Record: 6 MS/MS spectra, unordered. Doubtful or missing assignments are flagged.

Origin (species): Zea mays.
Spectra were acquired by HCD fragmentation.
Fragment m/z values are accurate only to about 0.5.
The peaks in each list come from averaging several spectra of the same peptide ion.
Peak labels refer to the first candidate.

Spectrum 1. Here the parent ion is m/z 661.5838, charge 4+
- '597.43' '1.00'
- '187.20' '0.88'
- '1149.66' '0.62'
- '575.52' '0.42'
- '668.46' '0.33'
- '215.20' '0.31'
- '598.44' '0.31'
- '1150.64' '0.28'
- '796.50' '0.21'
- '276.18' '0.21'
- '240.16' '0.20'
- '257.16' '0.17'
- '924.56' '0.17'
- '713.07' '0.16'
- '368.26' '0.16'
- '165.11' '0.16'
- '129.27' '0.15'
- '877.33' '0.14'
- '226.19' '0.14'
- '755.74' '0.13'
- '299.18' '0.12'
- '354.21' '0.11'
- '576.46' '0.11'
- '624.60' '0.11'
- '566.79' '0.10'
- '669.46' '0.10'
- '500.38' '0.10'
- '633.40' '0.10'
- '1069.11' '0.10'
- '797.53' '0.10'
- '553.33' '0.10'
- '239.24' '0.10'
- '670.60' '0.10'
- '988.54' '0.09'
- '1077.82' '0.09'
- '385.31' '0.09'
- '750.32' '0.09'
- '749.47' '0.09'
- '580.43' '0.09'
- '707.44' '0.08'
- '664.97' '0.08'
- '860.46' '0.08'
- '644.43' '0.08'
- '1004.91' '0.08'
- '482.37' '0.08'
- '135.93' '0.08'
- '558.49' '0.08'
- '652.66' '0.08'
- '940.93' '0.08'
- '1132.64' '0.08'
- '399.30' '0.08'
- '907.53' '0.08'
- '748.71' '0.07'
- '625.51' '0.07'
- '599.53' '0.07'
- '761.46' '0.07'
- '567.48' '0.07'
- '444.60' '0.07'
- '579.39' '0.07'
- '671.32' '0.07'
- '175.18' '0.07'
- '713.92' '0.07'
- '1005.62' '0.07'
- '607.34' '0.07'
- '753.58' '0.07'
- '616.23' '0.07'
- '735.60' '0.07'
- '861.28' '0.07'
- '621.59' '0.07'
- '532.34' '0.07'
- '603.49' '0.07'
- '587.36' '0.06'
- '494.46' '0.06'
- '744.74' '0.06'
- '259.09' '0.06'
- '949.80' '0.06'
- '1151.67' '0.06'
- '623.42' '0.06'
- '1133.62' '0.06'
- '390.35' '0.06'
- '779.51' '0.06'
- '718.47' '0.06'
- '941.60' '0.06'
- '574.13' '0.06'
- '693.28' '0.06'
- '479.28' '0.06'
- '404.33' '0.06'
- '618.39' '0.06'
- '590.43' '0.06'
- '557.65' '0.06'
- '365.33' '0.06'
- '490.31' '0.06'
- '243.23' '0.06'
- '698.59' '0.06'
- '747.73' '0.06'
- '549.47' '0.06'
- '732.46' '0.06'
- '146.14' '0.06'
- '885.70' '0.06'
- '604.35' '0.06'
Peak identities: {"175.18": "y1", "399.30": "y3", "500.38": "y4", "597.43": "y5", "668.46": "y6", "796.50": "y7", "924.56": "y8", "1149.66": "y10", "575.52": "y10++", "885.70": "y15++", "949.80": "y16++", "1077.82": "y18++", "215.20": "b2", "490.31": "b4", "618.39": "b5", "698.59": "b11++", "860.46": "b14++", "988.54": "b16++", "482.37": "y4-H2O", "579.39": "y5-H2O", "907.53": "y8-NH3", "187.20": "a2", "598.44": "y5 M+1", "669.46": "y6 M+1", "797.53": "y7 M+1", "1150.64": "y10 M+1"}
ID: TLFQQQQQQQHVPQQQAPTHSR (99%)
Cleavages seen: 14 of 21

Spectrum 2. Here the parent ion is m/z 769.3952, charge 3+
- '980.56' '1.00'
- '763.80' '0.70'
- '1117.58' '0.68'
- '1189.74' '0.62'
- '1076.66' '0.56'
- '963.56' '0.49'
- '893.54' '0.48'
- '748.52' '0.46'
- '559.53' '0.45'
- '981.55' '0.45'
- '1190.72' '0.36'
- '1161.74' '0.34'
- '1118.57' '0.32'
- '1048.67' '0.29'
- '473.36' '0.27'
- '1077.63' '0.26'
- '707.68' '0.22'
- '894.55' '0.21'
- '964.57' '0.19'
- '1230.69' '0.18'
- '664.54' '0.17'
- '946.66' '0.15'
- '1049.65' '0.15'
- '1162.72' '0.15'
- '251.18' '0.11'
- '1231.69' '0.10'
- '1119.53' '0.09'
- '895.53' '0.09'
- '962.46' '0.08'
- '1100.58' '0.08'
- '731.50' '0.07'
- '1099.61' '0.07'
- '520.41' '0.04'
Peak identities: {"473.36": "y4", "893.54": "y7", "980.56": "y8", "1117.58": "y9", "559.53": "y9++", "1230.69": "y10", "520.41": "b4", "748.52": "b6", "963.56": "b9", "1076.66": "b10", "1189.74": "b11", "707.68": "b13++", "962.46": "y8-H2O", "1099.61": "y9-H2O", "1100.58": "y9-NH3", "731.50": "b6-NH3", "1048.67": "a10", "894.55": "y7 M+1", "964.57": "b9 M+1", "981.55": "y8 M+1", "1077.63": "b10 M+1", "1118.57": "y9 M+1", "1190.72": "b11 M+1", "1231.69": "y10 M+1"}
ID: RLYSLDAGSIIHSLC[Carbamidomethyl]FSPNR (90%)
Cleavages seen: 8 of 19

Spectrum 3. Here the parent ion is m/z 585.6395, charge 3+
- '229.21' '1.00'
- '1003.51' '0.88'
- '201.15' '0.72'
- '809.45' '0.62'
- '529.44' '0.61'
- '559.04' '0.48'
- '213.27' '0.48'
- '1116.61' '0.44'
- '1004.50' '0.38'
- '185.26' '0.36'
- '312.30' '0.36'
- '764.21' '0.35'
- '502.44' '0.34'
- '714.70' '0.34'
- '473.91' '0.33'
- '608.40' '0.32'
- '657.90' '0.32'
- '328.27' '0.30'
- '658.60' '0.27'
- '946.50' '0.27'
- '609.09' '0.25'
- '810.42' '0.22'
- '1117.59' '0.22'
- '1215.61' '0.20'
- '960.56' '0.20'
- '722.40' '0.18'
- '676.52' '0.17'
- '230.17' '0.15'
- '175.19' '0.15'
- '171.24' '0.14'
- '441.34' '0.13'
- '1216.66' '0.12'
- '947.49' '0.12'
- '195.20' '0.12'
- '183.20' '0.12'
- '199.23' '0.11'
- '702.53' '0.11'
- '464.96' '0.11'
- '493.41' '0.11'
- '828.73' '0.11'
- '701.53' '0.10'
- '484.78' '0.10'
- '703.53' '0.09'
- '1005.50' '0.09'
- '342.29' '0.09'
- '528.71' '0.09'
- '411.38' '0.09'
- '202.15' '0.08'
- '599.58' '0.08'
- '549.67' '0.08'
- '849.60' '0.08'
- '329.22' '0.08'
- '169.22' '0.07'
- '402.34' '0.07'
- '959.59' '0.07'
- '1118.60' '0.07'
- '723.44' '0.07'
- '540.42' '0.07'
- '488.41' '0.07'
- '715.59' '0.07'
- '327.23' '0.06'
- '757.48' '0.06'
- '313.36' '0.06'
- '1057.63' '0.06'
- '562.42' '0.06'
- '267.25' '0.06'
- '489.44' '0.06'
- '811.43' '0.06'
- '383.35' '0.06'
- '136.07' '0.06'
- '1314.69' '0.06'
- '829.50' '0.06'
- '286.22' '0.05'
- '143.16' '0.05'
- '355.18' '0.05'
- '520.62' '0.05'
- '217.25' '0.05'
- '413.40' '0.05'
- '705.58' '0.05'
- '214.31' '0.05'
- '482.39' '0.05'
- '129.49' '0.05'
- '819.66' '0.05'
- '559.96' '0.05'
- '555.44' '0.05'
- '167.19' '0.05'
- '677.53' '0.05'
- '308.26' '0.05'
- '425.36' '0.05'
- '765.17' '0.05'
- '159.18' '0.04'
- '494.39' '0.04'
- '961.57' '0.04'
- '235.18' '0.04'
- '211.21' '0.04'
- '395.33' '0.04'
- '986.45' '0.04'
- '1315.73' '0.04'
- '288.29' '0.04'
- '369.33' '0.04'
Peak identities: {"175.19": "y1", "288.29": "y2", "402.34": "y4", "562.42": "y5", "722.40": "y6", "809.45": "y7", "946.50": "y8", "1003.51": "y9", "502.44": "y9++", "1116.61": "y10", "559.04": "y10++", "1215.61": "y11", "608.40": "y11++", "1314.69": "y12", "657.90": "y12++", "714.70": "y13++", "764.21": "y14++", "828.73": "y15++", "229.21": "b2", "328.27": "b3", "441.34": "b4", "540.42": "b5", "986.45": "y9-NH3", "493.41": "y9-H2O++", "599.58": "y11-H2O++", "211.21": "b2-H2O", "201.15": "a2", "413.40": "a4", "464.96": "b9-H2O++ or y8-H2O++", "473.91": "y8++ or b9++", "723.44": "y6 M+1", "810.42": "y7 M+1", "947.49": "y8 M+1", "1004.50": "y9 M+1", "1117.59": "y10 M+1", "1216.66": "y11 M+1", "1315.73": "y12 M+1"}
ID: VEVLVVIGHSC[Carbamidomethyl]C[Carbamidomethyl]GGIR (99%)
Cleavages seen: 14 of 15

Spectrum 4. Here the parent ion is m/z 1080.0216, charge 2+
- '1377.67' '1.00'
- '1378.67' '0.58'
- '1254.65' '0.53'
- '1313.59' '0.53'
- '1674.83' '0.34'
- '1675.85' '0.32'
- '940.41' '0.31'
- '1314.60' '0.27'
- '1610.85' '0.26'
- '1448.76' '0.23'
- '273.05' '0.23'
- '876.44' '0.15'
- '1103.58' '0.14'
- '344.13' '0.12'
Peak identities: {"940.41": "y7", "1377.67": "y11", "1448.76": "y12", "1674.83": "y14", "1378.67": "y11 M+1", "1675.85": "y14 M+1"}
ID: VLSANPEAPLNIEC[Carbamidomethyl]LM[Oxidation]DEK (60%)

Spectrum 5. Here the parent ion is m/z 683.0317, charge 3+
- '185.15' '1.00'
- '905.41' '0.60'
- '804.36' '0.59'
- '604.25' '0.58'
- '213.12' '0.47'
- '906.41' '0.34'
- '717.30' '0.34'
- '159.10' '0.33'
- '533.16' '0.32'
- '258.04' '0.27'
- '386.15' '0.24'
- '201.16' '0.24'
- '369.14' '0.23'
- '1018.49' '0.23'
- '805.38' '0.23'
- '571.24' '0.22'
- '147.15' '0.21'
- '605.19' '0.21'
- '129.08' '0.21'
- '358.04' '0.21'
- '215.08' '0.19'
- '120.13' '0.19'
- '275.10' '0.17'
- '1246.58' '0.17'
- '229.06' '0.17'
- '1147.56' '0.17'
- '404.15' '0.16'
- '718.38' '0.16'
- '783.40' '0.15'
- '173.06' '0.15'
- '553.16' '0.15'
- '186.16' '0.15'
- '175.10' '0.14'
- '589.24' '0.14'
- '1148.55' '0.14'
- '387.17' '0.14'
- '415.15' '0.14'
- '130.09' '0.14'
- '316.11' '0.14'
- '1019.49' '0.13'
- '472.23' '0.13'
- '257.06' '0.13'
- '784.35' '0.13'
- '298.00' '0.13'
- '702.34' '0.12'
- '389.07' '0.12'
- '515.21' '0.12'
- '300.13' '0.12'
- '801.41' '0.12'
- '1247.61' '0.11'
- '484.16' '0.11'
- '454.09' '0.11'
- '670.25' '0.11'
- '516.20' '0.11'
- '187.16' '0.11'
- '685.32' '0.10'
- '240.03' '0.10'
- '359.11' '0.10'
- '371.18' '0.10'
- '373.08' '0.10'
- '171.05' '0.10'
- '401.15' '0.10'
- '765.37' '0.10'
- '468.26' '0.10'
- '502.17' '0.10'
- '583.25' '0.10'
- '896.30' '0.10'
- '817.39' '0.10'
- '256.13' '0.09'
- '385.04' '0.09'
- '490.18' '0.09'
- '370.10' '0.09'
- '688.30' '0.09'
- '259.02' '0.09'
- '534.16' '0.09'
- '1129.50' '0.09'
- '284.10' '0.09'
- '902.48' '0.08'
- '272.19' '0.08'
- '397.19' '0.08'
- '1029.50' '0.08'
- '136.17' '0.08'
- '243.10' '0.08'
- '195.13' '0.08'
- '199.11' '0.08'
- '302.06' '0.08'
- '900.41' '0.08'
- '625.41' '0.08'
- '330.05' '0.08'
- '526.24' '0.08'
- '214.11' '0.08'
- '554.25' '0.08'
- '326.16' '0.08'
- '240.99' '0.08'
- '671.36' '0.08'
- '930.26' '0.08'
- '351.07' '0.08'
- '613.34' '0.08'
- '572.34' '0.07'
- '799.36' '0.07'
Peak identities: {"147.15": "y1", "275.10": "y2", "404.15": "y3", "533.16": "y4", "604.25": "y5", "717.30": "y6", "804.36": "y7", "905.41": "y8", "1018.49": "y9", "1147.56": "y10", "1246.58": "y11", "213.12": "b2", "300.13": "b3", "702.34": "b7", "801.41": "b8", "900.41": "b9", "1029.50": "b10", "129.08": "y1-H2O", "257.06": "y2-H2O", "386.15": "y3-H2O", "195.13": "b2-H2O", "369.14": "b4-H2O", "468.26": "b5-H2O", "583.25": "b6-H2O", "783.40": "b8-H2O", "613.34": "b12-H2O++", "185.15": "a2", "272.19": "a3", "515.21": "b10++ or y4-H2O", "534.16": "y4 M+1", "605.19": "y5 M+1", "718.38": "y6 M+1", "805.38": "y7 M+1", "906.41": "y8 M+1", "1019.49": "y9 M+1", "1148.55": "y10 M+1", "1247.61": "y11 M+1"}
ID: VISSVDTVVELTSLAEEQK (99%)
Cleavages seen: 14 of 18

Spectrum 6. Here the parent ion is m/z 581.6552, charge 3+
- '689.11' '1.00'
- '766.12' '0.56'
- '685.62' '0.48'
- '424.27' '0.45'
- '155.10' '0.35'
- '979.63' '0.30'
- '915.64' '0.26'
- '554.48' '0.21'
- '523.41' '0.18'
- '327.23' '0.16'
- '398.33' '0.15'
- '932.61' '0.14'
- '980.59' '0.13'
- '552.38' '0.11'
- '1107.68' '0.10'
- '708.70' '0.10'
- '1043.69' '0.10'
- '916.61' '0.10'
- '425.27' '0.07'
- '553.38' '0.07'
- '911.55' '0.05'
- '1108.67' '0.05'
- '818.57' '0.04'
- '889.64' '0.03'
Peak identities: {"424.27": "y3", "523.41": "y4", "979.63": "y8", "1107.68": "y9", "554.48": "y9++", "689.11": "y12++", "766.12": "y14++", "552.38": "b11-H2O++", "708.70": "b14-H2O++ or y13-H2O++", "425.27": "y3 M+1", "980.59": "y8 M+1", "1108.67": "y9 M+1"}
ID: VIPGPGDKPM[Oxidation]IVVNYK (90%)
Cleavages seen: 6 of 15